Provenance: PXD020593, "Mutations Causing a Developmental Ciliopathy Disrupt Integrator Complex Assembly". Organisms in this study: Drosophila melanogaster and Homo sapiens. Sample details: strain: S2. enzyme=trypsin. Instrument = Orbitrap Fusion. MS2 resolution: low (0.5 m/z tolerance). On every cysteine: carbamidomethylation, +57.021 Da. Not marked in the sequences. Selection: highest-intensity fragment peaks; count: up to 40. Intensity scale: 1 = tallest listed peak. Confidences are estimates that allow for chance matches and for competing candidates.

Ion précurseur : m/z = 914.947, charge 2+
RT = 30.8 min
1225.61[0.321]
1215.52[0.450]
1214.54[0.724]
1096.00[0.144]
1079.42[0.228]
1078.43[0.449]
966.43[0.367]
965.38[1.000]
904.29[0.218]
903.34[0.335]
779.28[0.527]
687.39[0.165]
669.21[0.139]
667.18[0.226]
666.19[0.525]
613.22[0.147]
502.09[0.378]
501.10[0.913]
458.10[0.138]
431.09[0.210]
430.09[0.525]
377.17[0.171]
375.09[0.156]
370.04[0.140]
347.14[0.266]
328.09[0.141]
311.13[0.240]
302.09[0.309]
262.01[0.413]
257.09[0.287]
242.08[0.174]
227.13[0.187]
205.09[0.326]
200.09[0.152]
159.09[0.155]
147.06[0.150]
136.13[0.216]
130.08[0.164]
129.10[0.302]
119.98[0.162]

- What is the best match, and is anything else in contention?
  M[Oxidation]GGLTQFIWISSDTTR (very high)

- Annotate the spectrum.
  377.17 y3 | 666.19 y6 | 779.28 y7 | 965.38 y8 | 1078.43 y9 | 1225.61 y10 | 613.22 y10(2+) | 205.09 b2 | 262.01 b3 | 375.09 b4 | 458.10 b5-H2O | 347.14 a4 | 159.09 Imm-W | 667.18 y6+i | 966.43 y8+i | 1079.42 y9+i